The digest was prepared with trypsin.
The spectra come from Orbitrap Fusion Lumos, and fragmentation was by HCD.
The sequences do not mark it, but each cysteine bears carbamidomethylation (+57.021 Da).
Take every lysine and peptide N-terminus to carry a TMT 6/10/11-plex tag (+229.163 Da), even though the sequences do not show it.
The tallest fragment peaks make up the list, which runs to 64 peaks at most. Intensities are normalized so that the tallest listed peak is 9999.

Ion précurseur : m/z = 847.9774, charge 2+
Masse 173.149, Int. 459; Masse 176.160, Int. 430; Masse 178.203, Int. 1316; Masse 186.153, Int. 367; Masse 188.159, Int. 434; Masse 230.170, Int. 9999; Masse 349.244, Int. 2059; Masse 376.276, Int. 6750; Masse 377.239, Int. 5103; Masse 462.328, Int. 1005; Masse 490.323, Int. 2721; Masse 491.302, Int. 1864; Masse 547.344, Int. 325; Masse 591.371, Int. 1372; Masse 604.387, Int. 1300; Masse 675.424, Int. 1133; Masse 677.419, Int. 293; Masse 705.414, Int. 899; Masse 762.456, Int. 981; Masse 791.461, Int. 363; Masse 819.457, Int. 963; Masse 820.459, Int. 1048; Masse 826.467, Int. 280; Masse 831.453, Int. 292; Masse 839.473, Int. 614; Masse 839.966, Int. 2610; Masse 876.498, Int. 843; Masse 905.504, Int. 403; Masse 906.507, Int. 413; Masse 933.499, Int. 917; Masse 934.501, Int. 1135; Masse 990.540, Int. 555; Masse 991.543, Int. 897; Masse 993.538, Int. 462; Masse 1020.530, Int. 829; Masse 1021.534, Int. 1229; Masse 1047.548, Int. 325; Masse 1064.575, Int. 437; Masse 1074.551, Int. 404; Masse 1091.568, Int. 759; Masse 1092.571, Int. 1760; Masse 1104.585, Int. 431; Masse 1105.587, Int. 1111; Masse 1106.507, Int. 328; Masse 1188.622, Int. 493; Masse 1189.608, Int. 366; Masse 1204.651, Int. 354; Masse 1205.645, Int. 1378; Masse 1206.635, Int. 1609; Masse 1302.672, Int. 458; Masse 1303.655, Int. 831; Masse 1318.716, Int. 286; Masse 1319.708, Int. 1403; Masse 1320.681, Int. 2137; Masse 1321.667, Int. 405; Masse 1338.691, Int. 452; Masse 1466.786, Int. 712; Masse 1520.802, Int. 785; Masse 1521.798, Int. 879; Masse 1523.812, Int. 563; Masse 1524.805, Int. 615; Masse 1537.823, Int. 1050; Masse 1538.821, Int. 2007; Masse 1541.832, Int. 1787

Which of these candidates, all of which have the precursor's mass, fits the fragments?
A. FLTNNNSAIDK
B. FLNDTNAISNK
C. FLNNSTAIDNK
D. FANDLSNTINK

It's A: FLTNNNSAIDK. Count the b and y ions that match: 18 for A, 7 for B, 6 for C and 6 for D.

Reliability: high
Peaks accounted for: 230.170 (whole tag), 349.244 (a1), 376.276 (y1), 377.239 (b1), 462.328 (a2), 490.323 (b2), 491.302 (y2), 591.371 (b3), 604.387 (y3), 675.424 (y4), 677.419 (a4), 705.414 (b4), 762.456 (y5), 791.461 (a5), 819.457 (b5), 876.498 (y6), 905.504 (a6), 906.507 (a6 isotope), 933.499 (b6), 990.540 (y7), 1020.530 (b7), 1074.551 (b8-NH3), 1091.568 (b8), 1104.585 (y8), 1204.651 (b9), 1318.716 (y10)